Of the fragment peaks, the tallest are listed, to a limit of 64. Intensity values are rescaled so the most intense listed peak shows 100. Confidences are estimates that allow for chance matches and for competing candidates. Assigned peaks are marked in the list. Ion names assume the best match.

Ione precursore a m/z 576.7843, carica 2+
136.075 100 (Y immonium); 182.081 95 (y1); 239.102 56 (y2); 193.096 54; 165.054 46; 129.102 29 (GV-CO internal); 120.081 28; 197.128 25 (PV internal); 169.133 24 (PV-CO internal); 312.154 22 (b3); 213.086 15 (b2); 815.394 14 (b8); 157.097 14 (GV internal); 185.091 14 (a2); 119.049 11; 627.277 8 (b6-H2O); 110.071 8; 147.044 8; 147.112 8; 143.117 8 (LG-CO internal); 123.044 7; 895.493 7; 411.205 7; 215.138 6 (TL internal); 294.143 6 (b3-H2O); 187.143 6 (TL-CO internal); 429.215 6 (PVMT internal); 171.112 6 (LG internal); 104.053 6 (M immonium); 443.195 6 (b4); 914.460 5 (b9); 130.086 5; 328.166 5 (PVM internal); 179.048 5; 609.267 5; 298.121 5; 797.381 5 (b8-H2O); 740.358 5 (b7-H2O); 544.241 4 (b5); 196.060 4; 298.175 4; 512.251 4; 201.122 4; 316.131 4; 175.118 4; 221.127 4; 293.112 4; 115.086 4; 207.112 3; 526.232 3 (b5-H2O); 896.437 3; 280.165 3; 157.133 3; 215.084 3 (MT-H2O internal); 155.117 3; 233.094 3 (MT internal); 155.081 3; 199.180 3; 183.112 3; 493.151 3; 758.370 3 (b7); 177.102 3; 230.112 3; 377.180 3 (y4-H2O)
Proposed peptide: DPVMTTLGVGY, probability 99%
Elemental formula: C51H81N11O17S | Calculated monoisotopic mass: 1151.5533 Da | Intensity explained: 65% | Backbone bonds with an ion: 8 of 10 | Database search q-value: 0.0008 | Protein: Hypoxia up-regulated protein 1 (Bm5992, A0A0H5SB56) | Protein's organism: Brugia malayi | Stretches of unproven order: D1-P2, T6-L7

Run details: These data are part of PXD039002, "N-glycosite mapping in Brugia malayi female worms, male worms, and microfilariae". Sample from Brugia malayi. Sample details: material: microfilariae; time: microfilariae; treatment: PNGase F deglycosylation in 18O water; extract: total tryptic peptides (no enrichment). The protease here was trypsin. Mass spectrometer: Q Exactive. Fragmentation method: HCD.